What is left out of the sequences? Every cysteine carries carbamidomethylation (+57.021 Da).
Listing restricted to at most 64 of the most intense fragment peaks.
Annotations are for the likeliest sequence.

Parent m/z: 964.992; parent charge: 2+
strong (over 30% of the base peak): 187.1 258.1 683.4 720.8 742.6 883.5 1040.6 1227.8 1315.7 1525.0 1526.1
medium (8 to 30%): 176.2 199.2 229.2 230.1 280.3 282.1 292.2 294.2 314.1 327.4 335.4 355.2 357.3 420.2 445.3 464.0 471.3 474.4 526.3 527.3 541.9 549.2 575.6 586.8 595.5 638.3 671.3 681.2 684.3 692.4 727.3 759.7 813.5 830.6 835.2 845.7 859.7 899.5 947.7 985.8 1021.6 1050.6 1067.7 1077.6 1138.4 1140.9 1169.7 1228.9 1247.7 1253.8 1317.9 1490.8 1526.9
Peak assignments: 720.8 = y6+; 883.5 = y7+; 1140.9 = y10+; 1227.8 = y11+; 671.3 = y12++; 1525.0 = y14+; 187.1 = b2+; 258.1 = b3+; 947.7 = b10+; 1021.6 = y9-H2O+; 230.1 = a3+; 474.4 = a5+; 1228.9 = y11+ isotope; 1526.1 = y14+ isotope
First choice: SVAFPSISTGVYGYPLDR
Assignment confidence: high, 99%
Mods: none
Formula: C89H133N21O27
Bonds covered: 9 of 17
Precursor neutral mass: 1927.969 Da
Stretches of unproven order: S1-V2, P5-S6, T9-G10, G13-R18

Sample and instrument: The peptides come from proteins digested with trypsin. Which fragmentation method? HCD. The fragment scans are low resolution (about ±0.5 m/z).